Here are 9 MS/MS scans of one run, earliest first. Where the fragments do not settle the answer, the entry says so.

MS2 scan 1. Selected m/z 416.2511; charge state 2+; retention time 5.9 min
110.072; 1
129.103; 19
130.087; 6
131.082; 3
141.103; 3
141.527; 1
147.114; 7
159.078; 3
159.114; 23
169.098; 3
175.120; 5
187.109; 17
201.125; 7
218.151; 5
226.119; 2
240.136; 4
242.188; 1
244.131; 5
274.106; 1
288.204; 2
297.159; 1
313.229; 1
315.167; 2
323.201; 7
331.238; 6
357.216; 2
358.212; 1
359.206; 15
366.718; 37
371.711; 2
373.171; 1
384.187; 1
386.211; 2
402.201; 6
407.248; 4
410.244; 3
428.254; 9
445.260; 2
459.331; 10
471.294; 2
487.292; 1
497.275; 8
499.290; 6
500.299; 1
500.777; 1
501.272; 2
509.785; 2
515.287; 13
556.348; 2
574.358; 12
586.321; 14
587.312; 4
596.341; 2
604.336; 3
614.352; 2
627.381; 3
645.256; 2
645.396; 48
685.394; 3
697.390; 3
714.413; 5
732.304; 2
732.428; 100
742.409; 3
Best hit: VSADKLAK (confidence 99%)
PTMs: none; Explained intensity: 77%; Protein's organism: Acididesulfobacillus acetoxydans
Assignments: 129.103 -> y1-H2O; 130.087 -> y1-NH3; 131.082 -> internal-SA-CO; 147.114 -> y1; 159.078 -> internal-SA; 159.114 -> a2; 169.098 -> b2-H2O; 187.109 -> b2; 201.125 -> y2-NH3; 218.151 -> y2; 240.136 -> b3-H2O; 242.188 -> internal-KL; 244.131 -> internal-DK; 274.106 -> internal-SAD; 315.167 -> internal-ADK; 323.201 -> y6^2+; 331.238 -> y3; 357.216 -> internal-DKL; 366.718 -> y7^2+; 373.171 -> b4; 402.201 -> internal-SADK; 407.248 -> precursor-H2O^2+; 428.254 -> internal-ADKL; 459.331 -> y4; 501.272 -> b5; 556.348 -> y5-H2O; 574.358 -> y5; 596.341 -> b6-H2O; 614.352 -> b6; 627.381 -> y6-H2O; 645.396 -> y6; 685.394 -> b7; 714.413 -> y7-H2O; 732.428 -> y7

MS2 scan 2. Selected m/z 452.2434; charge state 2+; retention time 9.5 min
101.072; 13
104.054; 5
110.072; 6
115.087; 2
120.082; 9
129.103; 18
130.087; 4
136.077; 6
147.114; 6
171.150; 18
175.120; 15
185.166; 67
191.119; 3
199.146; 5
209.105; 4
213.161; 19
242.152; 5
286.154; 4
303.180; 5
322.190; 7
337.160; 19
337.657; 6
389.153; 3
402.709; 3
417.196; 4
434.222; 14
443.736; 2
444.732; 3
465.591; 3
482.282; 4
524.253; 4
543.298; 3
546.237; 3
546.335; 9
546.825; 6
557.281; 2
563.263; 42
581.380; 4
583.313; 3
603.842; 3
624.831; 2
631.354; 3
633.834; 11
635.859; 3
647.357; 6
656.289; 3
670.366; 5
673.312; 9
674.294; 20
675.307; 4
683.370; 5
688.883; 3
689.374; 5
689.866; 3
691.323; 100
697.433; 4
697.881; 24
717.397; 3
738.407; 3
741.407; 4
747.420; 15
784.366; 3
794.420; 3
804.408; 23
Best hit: VLQEMQR (confidence 99%)
PTMs: none; Explained intensity: 60%; Protein's organism: Acididesulfobacillus acetoxydans
Assignments: 101.072 -> imm(Q); 104.054 -> imm(M); 175.120 -> y1; 185.166 -> a2; 213.161 -> b2; 242.152 -> internal-LQ; 286.154 -> y2-NH3; 303.180 -> y2; 337.160 -> y5-H2O^2+; 389.153 -> internal-QEM; 402.709 -> y6^2+; 417.196 -> y3-NH3; 434.222 -> y3; 546.237 -> y4-NH3; 563.263 -> y4; 673.312 -> y5-H2O; 674.294 -> y5-NH3; 691.323 -> y5; 804.408 -> y6

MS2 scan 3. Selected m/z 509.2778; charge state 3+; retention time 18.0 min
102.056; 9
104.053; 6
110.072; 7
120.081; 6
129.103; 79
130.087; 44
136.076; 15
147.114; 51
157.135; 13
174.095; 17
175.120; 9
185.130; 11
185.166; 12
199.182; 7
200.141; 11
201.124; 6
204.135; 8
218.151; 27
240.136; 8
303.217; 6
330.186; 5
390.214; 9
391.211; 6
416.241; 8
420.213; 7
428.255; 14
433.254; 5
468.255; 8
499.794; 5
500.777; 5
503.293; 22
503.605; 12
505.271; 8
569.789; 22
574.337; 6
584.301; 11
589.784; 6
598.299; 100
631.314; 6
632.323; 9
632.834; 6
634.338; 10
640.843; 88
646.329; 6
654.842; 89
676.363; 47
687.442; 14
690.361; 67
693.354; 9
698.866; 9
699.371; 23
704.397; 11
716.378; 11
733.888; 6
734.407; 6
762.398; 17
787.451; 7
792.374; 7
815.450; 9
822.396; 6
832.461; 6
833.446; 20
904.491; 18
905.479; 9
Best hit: RFSRYELGEGLAK (confidence 99%)
PTMs: none; Explained intensity: 58%; Protein's organism: Acididesulfobacillus acetoxydans
Assignments: 102.056 -> imm(E); 120.081 -> imm(F); 129.103 -> y1-H2O; 130.087 -> y1-NH3; 136.076 -> imm(Y); 147.114 -> y1; 157.135 -> internal-LA-CO; 185.130 -> internal-LA; 200.141 -> y2-H2O; 201.124 -> y2-NH3; 218.151 -> y2; 391.211 -> b3; 420.213 -> b6^2+; 503.605 -> precursor-NH3^3+; 505.271 -> b8^2+; 569.789 -> b9^2+; 589.784 -> b10-NH3^2+; 598.299 -> b10^2+; 646.329 -> b11-NH3^2+; 654.842 -> b11^2+; 676.363 -> y12-H2O^2+; 690.361 -> b12^2+; 693.354 -> b5-NH3; 822.396 -> b6-NH3

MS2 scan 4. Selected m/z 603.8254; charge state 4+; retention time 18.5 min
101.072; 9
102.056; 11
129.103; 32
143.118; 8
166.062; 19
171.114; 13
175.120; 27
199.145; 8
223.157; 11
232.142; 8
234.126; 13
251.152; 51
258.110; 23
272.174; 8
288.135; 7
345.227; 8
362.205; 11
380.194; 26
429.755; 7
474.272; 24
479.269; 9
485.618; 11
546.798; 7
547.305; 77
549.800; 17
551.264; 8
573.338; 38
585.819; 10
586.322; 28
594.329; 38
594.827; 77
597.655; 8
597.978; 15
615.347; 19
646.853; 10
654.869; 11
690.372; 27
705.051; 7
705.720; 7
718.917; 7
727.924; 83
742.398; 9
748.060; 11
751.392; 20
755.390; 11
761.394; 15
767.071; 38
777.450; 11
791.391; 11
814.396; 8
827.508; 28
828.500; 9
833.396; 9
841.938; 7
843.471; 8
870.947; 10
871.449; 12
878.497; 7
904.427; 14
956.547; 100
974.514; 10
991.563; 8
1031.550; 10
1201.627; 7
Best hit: IGEGAAMIRTKGEPGTGNVVEAVR (confidence 90%)
PTMs: none; Explained intensity: 19%; Protein's organism: Acididesulfobacillus acetoxydans
Assignments: 102.056 -> imm(E); 143.118 -> a2; 171.114 -> b2; 175.120 -> y1; 345.227 -> y3; 474.272 -> y4; 549.800 -> y11^2+; 573.338 -> y5; 705.051 -> y21^3+; 748.060 -> y22^3+; 767.071 -> y23^3+; 843.471 -> y8; 870.947 -> b18^2+; 871.449 -> b18^2+ isotope
Apparently also in the isolation window: IHEVLTEIPR [z=2] - 251.152 -> b2; 272.174 -> y2; 380.194 -> b3; 615.347 -> y5; 827.508 -> y7; 956.547 -> y8

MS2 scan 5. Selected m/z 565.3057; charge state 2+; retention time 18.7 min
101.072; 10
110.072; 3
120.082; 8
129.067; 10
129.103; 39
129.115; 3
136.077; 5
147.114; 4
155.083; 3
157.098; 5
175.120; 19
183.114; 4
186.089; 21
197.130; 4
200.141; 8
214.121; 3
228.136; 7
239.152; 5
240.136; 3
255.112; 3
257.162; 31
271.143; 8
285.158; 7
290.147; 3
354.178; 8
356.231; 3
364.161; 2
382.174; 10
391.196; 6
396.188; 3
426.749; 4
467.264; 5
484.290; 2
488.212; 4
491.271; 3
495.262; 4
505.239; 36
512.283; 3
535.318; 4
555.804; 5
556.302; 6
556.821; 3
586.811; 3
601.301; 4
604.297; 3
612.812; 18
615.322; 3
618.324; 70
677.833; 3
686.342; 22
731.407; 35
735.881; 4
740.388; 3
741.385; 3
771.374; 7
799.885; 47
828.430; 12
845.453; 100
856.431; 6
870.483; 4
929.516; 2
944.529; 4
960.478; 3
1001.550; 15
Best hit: GAGVNLLNTDR (confidence 99%)
PTMs: none; Explained intensity: 69%; Protein's organism: Acididesulfobacillus acetoxydans
Assignments: 101.072 -> a2; 129.067 -> b2; 129.103 -> internal-GV-CO; 129.115 -> imm(R); 157.098 -> internal-GV; 175.120 -> y1; 186.089 -> b3; 200.141 -> internal-NL-CO; 214.121 -> internal-VN; 228.136 -> internal-NL; 257.162 -> a4; 271.143 -> internal-GVN; 285.158 -> b4; 290.147 -> y2; 382.174 -> b5-NH3; 391.196 -> y3; 484.290 -> a6; 488.212 -> y4-NH3; 495.262 -> b6-NH3; 505.239 -> y4; 512.283 -> b6; 556.302 -> precursor-H2O^2+; 601.301 -> y5-NH3; 618.324 -> y5; 731.407 -> y6; 828.430 -> y7-NH3; 845.453 -> y7; 944.529 -> y8; 1001.550 -> y9

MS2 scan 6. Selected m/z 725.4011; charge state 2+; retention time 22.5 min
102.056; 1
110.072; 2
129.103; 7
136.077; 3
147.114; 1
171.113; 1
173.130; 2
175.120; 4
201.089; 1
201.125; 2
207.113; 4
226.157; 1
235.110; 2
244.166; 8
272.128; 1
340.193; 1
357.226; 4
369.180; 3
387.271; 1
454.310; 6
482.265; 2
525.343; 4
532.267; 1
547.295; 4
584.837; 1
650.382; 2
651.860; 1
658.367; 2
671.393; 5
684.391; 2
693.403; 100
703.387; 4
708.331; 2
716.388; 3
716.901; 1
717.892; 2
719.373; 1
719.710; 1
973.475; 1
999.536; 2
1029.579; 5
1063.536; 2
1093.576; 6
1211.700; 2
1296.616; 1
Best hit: TVRPYGLM(ox)ELVR (confidence 90%)
PTMs: oxidation on M8; Explained intensity: 66%; Protein's organism: Acididesulfobacillus acetoxydans
Assignments: 102.056 -> imm(E); 136.077 -> imm(Y); 173.130 -> a2; 175.120 -> y1; 201.125 -> b2; 357.226 -> b3; 387.271 -> y3; 532.267 -> b9^2+; 547.295 -> y9^2+; 693.403 -> precursor-CH4SO^2+; 716.388 -> precursor-H2O^2+; 999.536 -> b9-CH4SO; 1029.579 -> y9-CH4SO; 1063.536 -> b9; 1093.576 -> y9

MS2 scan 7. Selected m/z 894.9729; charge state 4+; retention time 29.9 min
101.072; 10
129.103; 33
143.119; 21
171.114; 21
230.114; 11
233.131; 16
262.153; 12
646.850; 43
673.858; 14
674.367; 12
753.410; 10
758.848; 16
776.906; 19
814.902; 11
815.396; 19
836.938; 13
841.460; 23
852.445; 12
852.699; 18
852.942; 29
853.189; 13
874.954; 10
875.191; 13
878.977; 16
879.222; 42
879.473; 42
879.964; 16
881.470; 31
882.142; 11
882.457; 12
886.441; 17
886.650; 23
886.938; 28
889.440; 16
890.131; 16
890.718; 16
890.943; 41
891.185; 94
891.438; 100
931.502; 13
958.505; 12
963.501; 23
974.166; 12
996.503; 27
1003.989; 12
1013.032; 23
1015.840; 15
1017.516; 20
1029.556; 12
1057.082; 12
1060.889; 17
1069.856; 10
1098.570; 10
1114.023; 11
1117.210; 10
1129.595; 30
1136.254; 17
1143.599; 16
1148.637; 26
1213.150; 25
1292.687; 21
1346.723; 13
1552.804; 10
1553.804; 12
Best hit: AVLDKMEAQLRPVETPM(ox)VPYPAKYITQASGEK (confidence 65%); alternatively AVLDKM(ox)EAQLRPVETPMVPYPAKYITQASGEK (confidence 25%)
The doubt is over which residue is modified.
Protein's organism: Acididesulfobacillus acetoxydans
Assignments (top candidate): 101.072 -> imm(Q); 129.103 -> y1-H2O; 143.119 -> a2; 171.114 -> b2; 646.850 -> y12^2+; 776.906 -> y14^2+; 841.460 -> b15^2+; 852.445 -> y30^4+; 852.699 -> y30^4+ isotope; 852.942 -> y30^4+ 2nd isotope; 853.189 -> y30^4+ 3rd isotope; 881.470 -> b16-NH3^2+; 890.718 -> precursor-NH3^4+; 891.438 -> y16-NH3^2+; 963.501 -> b17^2+; 996.503 -> y9; 1013.032 -> b18^2+; 1017.516 -> y27^3+; 1098.570 -> y29^3+; 1136.254 -> y30^3+; 1292.687 -> y12; 1552.804 -> y14; 1553.804 -> y14 isotope

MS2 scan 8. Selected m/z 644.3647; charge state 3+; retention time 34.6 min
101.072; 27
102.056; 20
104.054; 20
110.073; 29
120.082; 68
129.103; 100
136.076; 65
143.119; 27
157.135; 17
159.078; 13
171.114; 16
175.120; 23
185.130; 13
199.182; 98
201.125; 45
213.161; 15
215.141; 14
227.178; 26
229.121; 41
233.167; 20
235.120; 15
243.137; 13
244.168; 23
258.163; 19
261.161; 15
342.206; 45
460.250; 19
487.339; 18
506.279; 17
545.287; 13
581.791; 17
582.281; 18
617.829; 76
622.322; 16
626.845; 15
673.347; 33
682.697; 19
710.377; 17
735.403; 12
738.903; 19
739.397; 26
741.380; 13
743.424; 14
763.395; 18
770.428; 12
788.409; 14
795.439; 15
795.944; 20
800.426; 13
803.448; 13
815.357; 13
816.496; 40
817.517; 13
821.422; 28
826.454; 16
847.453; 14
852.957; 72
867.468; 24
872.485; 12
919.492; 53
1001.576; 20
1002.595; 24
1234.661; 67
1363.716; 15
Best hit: LIDILEPTSKTVDSLMR (confidence 90%)
PTMs: none; Explained intensity: 35%; Protein's organism: Acididesulfobacillus acetoxydans
Assignments: 102.056 -> imm(E); 104.054 -> imm(M); 175.120 -> y1; 199.182 -> a2; 227.178 -> b2; 342.206 -> b3; 506.279 -> y4; 617.829 -> y11^2+; 673.347 -> y12-H2O^2+; 738.903 -> y13^2+; 795.439 -> y14^2+; 795.944 -> y14^2+ isotope; 821.422 -> y7; 852.957 -> y15^2+; 1234.661 -> y11; 1363.716 -> y12

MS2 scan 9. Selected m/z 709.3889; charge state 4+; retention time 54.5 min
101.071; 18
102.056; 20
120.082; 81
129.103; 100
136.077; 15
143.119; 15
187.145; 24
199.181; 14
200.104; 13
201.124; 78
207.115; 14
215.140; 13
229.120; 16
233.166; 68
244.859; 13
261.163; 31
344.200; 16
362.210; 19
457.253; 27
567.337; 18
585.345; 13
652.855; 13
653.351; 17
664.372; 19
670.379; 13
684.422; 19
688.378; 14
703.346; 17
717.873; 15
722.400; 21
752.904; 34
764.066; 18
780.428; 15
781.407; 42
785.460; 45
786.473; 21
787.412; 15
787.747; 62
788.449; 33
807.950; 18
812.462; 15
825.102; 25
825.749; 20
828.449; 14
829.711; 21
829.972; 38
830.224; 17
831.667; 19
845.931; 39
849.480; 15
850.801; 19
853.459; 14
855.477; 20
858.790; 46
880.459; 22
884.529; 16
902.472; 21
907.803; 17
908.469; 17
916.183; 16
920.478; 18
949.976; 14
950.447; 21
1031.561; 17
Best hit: IFTLAEVEKIEGAEGDFTVTVKANPR (confidence 90%)
PTMs: none; Explained intensity: 41%; Protein's organism: Acididesulfobacillus acetoxydans
Assignments: 102.056 -> imm(E); 120.082 -> imm(F); 233.166 -> a2; 261.163 -> b2; 344.200 -> b3-H2O; 362.210 -> b3; 457.253 -> y4; 585.345 -> y5; 652.855 -> y12^2+; 653.351 -> y12^2+ isotope; 684.422 -> y6; 752.904 -> y14^2+; 781.407 -> y15^2+; 785.460 -> y7; 787.412 -> y22^3+; 825.102 -> y23^3+; 845.931 -> y16^2+; 858.790 -> y24^3+; 884.529 -> y8; 902.472 -> y17^2+; 907.803 -> y25^3+; 1031.561 -> b9

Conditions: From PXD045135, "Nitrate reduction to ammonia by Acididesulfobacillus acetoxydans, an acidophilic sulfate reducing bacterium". Sample species: Acididesulfobacillus acetoxydans. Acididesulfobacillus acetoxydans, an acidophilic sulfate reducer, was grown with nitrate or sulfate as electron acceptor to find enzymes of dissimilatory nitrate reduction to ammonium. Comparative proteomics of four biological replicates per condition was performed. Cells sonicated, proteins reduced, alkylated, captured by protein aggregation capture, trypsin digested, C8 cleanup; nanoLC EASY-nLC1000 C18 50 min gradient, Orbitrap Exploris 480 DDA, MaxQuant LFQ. Experimental condition: strain: DSM 29876; material: cells; medium: anoxic basal medium with glycerol and yeast extract; time: mid-exponential phase; treatment: sulfate as electron acceptor (20 mM sulfate). Cleaved with trypsin. Instrument: Orbitrap Exploris 480, HCD.